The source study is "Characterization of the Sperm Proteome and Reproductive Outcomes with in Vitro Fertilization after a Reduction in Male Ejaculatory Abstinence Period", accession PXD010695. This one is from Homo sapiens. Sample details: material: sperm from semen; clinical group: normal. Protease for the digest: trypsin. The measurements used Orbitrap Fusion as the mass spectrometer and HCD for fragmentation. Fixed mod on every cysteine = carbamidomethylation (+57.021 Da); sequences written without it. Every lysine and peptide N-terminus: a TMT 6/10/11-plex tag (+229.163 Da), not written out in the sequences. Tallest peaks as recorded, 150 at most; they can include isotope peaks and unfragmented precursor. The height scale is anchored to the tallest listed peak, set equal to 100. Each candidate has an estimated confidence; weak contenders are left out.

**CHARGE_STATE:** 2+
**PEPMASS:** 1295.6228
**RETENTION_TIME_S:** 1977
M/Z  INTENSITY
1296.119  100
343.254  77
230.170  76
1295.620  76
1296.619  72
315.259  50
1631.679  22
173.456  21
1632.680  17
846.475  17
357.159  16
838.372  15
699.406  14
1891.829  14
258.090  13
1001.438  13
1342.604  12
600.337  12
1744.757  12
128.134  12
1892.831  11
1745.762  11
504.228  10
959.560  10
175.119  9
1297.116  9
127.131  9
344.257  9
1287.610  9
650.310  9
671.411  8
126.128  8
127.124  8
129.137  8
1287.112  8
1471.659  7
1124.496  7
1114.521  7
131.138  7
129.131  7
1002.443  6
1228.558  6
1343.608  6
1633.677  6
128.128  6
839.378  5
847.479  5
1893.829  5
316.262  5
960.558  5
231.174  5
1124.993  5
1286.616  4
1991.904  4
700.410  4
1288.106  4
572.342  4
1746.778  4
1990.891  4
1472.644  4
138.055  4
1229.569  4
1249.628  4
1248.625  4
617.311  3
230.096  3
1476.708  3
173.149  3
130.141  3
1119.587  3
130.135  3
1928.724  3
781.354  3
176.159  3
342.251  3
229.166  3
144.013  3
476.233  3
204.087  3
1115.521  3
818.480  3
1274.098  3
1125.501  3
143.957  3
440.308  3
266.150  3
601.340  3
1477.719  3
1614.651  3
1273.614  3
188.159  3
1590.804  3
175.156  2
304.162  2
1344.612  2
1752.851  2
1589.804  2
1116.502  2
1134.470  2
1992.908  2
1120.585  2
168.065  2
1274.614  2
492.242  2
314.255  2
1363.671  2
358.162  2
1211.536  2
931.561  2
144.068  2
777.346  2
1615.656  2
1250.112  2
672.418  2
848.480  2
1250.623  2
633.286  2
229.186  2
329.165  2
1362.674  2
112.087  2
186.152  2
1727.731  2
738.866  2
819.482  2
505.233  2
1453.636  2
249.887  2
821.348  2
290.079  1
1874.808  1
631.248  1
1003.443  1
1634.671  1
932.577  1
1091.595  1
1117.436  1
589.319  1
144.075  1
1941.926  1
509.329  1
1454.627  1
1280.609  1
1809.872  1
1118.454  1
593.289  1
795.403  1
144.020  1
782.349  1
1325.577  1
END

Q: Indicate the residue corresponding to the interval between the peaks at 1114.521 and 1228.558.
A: The difference is 114.037, which corresponds to asparagine (N), residue mass 114.043.

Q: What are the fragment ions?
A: precursor++ M+1 = 1296.119, b1 = 343.254, cleaved tag = 230.170, precursor++ = 1295.620, precursor++ M+2 = 1296.619, a1 = 315.259, y14 = 1631.679, y14 M+1 = 1632.680, b5 = 846.475, internal-PCV = 357.159, y8 = 838.372, b4 = 699.406, y16 = 1891.829, internal-PC = 258.090, y9 = 1001.438, y12 = 1342.604, b3 = 600.337, y15 = 1744.757, reporter ion = 128.134, y16 M+1 = 1892.831, y15 M+1 = 1745.762, internal-PCVF = 504.228, b6 = 959.560, y1 = 175.119, precursor++ M+3 = 1297.116, reporter ion = 127.131, b1 M+1 = 344.257, precursor-NH3++ M+1 = 1287.610, y6 = 650.310, a4 = 671.411, reporter ion = 126.128, reporter ion = 127.124, reporter ion = 129.137, precursor-NH3++ = 1287.112, y13 = 1471.659, y19++ = 1124.496, y10 = 1114.521, reporter ion = 131.138, reporter ion = 129.131, y9 M+1 = 1002.443, y11 = 1228.558, y12 M+1 = 1343.608, y14 M+2 = 1633.677, reporter ion = 128.128, y8 M+1 = 839.378, b5 M+1 = 847.479, y16 M+2 = 1893.829, a1 M+1 = 316.262, b6 M+1 = 960.558, cleaved tag M+1 = 231.174, y19++ M+1 = 1124.993, precursor-H2O++ = 1286.616, y17 M+1 = 1991.904, b4 M+1 = 700.410, precursor-NH3++ M+2 = 1288.106, a3 = 572.342, y15 M+2 = 1746.778, y17 = 1990.891, y11 M+1 = 1229.569, b8 M+1 = 1249.628, b8 = 1248.625, internal-PCVFI = 617.311, internal-PC-CO = 230.096, b10 = 1476.708, reporter ion = 130.141, b7 = 1119.587, reporter ion = 130.135, y7 = 781.354, y10 M+1 = 1115.521, a5 = 818.480, y19++ M+2 = 1125.501, b2 = 440.308, b3 M+1 = 601.340, b10 M+1 = 1477.719, y14-NH3 = 1614.651, b11 M+1 = 1590.804, y2 = 304.162, y12 M+2 = 1344.612, b12 = 1752.851, b11 = 1589.804, y17 M+2 = 1992.908, b7 M+1 = 1120.585, y4 = 492.242, b9 M+1 = 1363.671, internal-PCV M+1 = 358.162, y11-NH3 = 1211.536, a6 = 931.561, internal-PCVFIC = 777.346, y14-NH3 M+1 = 1615.656, a4 M+1 = 672.418, b5 M+2 = 848.480, b8 M+2 = 1250.623, y6-NH3 = 633.286, b9 = 1362.674, imm R-NH3 = 112.087, y15-NH3 = 1727.731, a5 M+1 = 819.482, internal-PCVF M+1 = 505.233, y13-H2O = 1453.636, y8-NH3 = 821.348, internal-CE = 290.079, y16-NH3 = 1874.808, y9 M+2 = 1003.443, y14 M+3 = 1634.671, a7 = 1091.595, b13 = 1809.872, y5 = 593.289, y12-NH3 = 1325.577

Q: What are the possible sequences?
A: {"LPCVFICENNLYGMGTSTER": "99%"}